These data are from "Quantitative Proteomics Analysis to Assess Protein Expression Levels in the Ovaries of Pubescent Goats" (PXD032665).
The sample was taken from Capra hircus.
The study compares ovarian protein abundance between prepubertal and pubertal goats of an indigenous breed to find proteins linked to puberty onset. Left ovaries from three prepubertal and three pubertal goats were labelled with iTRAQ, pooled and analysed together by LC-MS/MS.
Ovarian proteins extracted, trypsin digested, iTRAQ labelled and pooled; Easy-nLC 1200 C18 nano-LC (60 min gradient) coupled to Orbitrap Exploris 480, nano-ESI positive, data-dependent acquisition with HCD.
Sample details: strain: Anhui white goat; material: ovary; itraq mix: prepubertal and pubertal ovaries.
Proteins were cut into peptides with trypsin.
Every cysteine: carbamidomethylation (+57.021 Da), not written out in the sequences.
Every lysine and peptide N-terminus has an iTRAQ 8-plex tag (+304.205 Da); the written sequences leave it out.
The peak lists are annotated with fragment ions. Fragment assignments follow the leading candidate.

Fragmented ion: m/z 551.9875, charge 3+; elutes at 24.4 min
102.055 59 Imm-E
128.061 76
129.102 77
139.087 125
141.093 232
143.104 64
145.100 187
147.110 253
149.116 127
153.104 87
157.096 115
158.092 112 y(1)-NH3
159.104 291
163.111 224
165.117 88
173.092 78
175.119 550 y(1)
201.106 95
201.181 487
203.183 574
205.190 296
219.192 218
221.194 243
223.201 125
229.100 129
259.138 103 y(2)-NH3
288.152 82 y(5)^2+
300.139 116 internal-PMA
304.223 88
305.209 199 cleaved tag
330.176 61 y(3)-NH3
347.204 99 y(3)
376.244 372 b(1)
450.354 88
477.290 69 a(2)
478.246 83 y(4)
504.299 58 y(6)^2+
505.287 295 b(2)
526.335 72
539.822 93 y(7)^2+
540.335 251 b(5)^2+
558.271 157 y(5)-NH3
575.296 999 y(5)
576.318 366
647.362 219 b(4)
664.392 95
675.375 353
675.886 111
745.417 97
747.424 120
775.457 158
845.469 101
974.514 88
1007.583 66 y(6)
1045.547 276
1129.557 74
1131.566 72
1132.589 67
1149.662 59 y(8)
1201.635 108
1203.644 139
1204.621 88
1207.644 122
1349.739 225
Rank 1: AEAAKPMATR (high)
Calculated monoisotopic mass: 1652.9493 Da
Mass error: -5.2 ppm
Intensity explained: 37%
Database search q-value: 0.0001
Measured neutral mass: 1652.941 Da
Residues whose order the peaks leave open: A8-T9